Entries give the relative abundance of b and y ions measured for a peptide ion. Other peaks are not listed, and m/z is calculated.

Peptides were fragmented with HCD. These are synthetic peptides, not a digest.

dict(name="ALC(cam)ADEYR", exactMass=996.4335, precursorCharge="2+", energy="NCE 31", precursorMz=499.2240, peakList=[(175.119, 7, "y1"), (185.128, 16, "b2"), (338.182, 21, "y2"), (345.159, 7, "b3"), (407.163, 19, "y6²⁺"), (463.705, 2, "y7²⁺"), (467.225, 20, "y3"), (582.252, 34, "y4"), (653.289, 57, "y5"), (813.320, 100, "y6"), (926.404, 2, "y7")])

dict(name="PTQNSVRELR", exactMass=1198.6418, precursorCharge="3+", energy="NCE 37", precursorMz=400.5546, peakList=[(175.119, 60, "y1"), (199.108, 8, "b2"), (287.177, 3, "y4²⁺"), (288.203, 80, "y2"), (336.711, 5, "y5²⁺"), (380.227, 7, "y6²⁺"), (417.246, 16, "y3"), (437.249, 13, "y7²⁺"), (501.278, 35, "y8²⁺"), (551.802, 100, "y9²⁺"), (759.447, 1, "y6"), (873.490, 4, "y7")])

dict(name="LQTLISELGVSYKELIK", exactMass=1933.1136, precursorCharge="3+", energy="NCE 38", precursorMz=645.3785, peakList=[(147.113, 36, "y1"), (187.144, 100, "y3²⁺"), (242.150, 87, "b2"), (260.197, 18, "y2"), (343.198, 29, "b3"), (373.281, 13, "y3"), (397.245, 9, "y6²⁺"), (440.761, 9, "y7²⁺"), (456.282, 3, "b4"), (490.295, 2, "y8²⁺"), (502.324, 21, "y4"), (518.805, 12, "y9²⁺"), (575.348, 16, "y10²⁺"), (630.419, 23, "y5"), (639.869, 4, "y11²⁺"), (683.385, 20, "y12²⁺"), (739.927, 6, "y13²⁺"), (785.440, 2, "b7"), (793.482, 19, "y6"), (796.469, 2, "y14²⁺"), (846.993, 2, "y15²⁺"), (880.514, 59, "y7"), (979.582, 14, "y8"), (1036.604, 64, "y9"), (1149.688, 26, "y10"), (1278.730, 9, "y11"), (1365.762, 28, "y12"), (1478.846, 7, "y13")])

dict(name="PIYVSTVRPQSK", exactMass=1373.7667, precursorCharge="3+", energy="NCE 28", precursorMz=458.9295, peakList=[(147.113, 3, "y1"), (211.144, 21, "b2"), (234.145, 3, "y2"), (374.207, 5, "b3"), (408.240, 3, "y7²⁺"), (451.756, 21, "y8²⁺"), (458.766, 2, "b8²⁺"), (459.256, 45, "y4"), (473.276, 1, "b4"), (501.291, 23, "y9²⁺"), (582.822, 100, "y10²⁺"), (615.357, 4, "y5"), (639.364, 30, "y11²⁺"), (714.426, 5, "y6"), (815.473, 8, "y7"), (902.505, 49, "y8"), (1001.574, 11, "y9"), (1164.637, 2, "y10")])

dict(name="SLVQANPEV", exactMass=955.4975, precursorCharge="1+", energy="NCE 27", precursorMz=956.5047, peakList=[(201.123, 16, "b2"), (247.129, 2, "y2"), (300.192, 22, "b3"), (344.182, 97, "y3"), (428.250, 33, "b4"), (458.225, 63, "y4"), (499.287, 69, "b5"), (529.262, 12, "y5"), (613.330, 100, "b6"), (657.320, 15, "y6"), (710.383, 11, "b7"), (756.389, 12, "y7"), (839.426, 13, "b8")])

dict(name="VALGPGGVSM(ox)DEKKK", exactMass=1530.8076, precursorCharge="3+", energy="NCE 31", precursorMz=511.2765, peakList=[(147.113, 14, "y1"), (171.113, 41, "b2"), (275.208, 6, "y2"), (284.197, 4, "b3"), (341.218, 9, "b4"), (403.303, 3, "y3"), (519.268, 3, "y9²⁺"), (532.345, 4, "y4"), (547.779, 7, "y10²⁺"), (596.306, 72, "y11²⁺"), (624.816, 100, "y12²⁺"), (647.372, 3, "y5"), (681.358, 76, "y13²⁺"), (716.877, 32, "y14²⁺"), (794.408, 4, "y6"), (881.440, 9, "y7"), (1094.551, 4, "y10")])

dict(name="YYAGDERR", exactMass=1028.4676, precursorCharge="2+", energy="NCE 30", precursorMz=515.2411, peakList=[(175.119, 100, "y1"), (327.134, 54, "b2"), (331.220, 32, "y2"), (352.178, 34, "y6²⁺"), (433.709, 55, "y7²⁺"), (460.263, 32, "y3"), (570.219, 9, "b5"), (632.311, 19, "y5"), (703.348, 38, "y6")])

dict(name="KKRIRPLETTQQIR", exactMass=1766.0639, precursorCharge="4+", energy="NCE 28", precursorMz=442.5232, peakList=[(129.102, 2, "b2²⁺"), (144.605, 1, "y2²⁺"), (175.119, 18, "y1"), (208.634, 3, "y3²⁺"), (272.664, 6, "y4²⁺"), (288.203, 37, "y2"), (323.188, 3, "y5²⁺"), (341.226, 8, "b8³⁺"), (374.908, 19, "b9³⁺"), (408.591, 12, "b10³⁺"), (416.262, 100, "y3"), (446.814, 1, "b7²⁺"), (451.277, 10, "b11³⁺"), (493.963, 1, "b12³⁺"), (511.335, 29, "b8²⁺"), (544.320, 50, "y4"), (546.997, 2, "y13³⁺"), (561.859, 45, "b9²⁺"), (612.383, 43, "b10²⁺"), (645.368, 5, "y5"), (676.412, 18, "b11²⁺"), (740.441, 3, "b12²⁺")])